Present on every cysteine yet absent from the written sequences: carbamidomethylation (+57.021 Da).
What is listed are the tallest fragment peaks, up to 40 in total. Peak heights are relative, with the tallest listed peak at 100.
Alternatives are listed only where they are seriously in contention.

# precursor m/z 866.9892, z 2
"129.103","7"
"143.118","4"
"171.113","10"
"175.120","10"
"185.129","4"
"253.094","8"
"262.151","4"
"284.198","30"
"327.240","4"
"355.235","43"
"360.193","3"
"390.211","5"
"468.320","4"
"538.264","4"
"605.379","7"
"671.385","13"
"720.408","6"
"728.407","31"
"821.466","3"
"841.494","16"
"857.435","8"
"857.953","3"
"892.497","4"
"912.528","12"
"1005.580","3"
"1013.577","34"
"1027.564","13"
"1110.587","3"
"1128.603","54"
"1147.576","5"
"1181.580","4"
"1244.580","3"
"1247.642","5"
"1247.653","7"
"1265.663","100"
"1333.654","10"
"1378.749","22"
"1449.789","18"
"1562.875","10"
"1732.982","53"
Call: AVIAIHDTALGPALGGTR
Confidence: secure
Close rivals: none found
Formula: C76H129N23O23 | Monoisotopic mass: 1731.9632 Da | Mass error: +0.4 ppm | Bonds covered: 12 of 17 | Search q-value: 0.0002 | Neutral mass: 1731.964 Da
Interpreted peaks:
* 143.12 = a2
* 171.11 = b2
* 175.12 = y1
* 185.13 = IA internal
* 253.09 = HD internal
* 284.20 = b3
* 327.24 = a4
* 355.24 = b4
* 390.21 = y4
* 468.32 = b5
* 605.38 = b6
* 671.39 = y7
* 720.41 = b7
* 728.41 = y8
* 841.49 = y9
* 892.50 = b9
* 912.53 = y10
* 1005.58 = b10
* 1013.58 = y11
* 1110.59 = y12-H2O
* 1128.60 = y12
* 1247.65 = y13-H2O
* 1265.66 = y13
* 1378.75 = y14
* 1449.79 = y15
* 1562.88 = y16
* 1732.98 = parent

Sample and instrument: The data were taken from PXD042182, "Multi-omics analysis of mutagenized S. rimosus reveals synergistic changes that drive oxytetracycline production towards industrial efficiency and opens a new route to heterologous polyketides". Source organism: Streptomyces rimosus subsp. rimosus. Experimental condition: material: cells. The protease used was trypsin. Note that the instrument was Q Exactive HF. Fragment peaks have been charge-reduced to 1+ wherever their charge could be determined.